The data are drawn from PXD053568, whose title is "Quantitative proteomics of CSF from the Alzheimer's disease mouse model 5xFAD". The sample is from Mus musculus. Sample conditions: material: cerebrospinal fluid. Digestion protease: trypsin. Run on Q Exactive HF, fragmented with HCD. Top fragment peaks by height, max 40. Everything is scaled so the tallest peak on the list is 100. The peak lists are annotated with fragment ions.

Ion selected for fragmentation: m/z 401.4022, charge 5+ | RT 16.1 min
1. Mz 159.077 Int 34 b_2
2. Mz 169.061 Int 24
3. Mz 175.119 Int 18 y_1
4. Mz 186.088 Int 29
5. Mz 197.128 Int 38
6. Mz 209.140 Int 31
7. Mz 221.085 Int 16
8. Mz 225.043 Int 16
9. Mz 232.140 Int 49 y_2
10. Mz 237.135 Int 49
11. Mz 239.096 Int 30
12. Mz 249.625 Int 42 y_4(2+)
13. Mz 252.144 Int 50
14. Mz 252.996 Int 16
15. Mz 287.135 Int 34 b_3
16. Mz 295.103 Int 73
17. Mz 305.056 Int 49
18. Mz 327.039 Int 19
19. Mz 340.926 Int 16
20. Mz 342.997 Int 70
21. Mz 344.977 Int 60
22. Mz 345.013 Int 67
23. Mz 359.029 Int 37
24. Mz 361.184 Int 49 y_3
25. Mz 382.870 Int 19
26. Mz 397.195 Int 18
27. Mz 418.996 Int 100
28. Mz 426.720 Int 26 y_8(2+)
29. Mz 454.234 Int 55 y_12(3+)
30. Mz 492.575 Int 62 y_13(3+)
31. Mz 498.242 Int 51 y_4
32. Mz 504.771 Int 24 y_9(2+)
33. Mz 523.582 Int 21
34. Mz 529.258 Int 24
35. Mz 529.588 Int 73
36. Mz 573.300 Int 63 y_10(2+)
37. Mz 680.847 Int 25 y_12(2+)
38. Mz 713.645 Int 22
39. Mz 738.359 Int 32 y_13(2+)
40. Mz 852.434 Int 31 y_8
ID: TGQLQDSQHRPSAVHEGR
Assignment confidence: near certain
Other possibilities: none in contention
Precursor error: +0.9 ppm
Bonds covered: 11 of 17
Protein: Prosaposin receptor GPR37 (Gpr37, Q9QY42)
Precursor neutral mass: 2001.975 Da
Order not fixed by the main ion series: T1-G2, L4-Q5, S7-Q8, P11-V14